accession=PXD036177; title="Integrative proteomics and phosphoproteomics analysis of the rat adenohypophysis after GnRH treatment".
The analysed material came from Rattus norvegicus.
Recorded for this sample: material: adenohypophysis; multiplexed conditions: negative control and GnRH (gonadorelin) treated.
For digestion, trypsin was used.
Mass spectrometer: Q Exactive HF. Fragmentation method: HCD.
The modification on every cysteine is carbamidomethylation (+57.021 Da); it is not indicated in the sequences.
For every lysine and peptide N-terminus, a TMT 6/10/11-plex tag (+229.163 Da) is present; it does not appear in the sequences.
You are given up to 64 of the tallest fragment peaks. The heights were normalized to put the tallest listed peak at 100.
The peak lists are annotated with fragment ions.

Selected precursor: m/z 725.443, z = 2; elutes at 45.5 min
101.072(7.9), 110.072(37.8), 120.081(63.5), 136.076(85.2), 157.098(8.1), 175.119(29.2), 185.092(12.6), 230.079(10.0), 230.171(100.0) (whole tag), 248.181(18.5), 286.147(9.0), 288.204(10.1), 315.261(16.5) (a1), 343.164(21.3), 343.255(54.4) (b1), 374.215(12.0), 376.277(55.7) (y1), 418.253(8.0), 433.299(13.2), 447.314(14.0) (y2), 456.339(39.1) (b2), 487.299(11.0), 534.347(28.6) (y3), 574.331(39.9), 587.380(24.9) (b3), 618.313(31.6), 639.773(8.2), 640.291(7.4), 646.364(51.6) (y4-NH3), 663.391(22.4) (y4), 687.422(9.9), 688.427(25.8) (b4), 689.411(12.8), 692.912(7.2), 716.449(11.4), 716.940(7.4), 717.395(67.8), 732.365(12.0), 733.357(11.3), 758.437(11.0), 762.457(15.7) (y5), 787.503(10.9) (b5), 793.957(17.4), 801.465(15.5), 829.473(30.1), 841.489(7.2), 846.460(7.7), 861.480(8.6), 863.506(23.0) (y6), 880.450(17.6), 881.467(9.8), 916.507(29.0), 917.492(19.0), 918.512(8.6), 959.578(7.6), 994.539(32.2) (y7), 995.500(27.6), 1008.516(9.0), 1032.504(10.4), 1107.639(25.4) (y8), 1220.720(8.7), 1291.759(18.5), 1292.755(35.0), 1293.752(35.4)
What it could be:
1. LLMTVESAK | very strong
PTMs: only the fixed ones
Molecular formula: C59[13C]8H118N12[15N]2O18S
Calculated monoisotopic mass: 1448.8678 Da
Matched intensity: 37%
Backbone bonds with an ion: 8 of 8
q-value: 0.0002
Taxon: Rattus norvegicus
Observed mass: 1448.871 Da
Probable second peptide in the scan: TSIDAYDNFDNISLAQR/3 at m/z 724.70, with 175.119 (y1) | 374.215 (y3) | 418.253 (b2) | 487.299 (y4) | 574.331 (y5) | 687.422 (y6) | 717.395 (b5) | 801.465 (y7)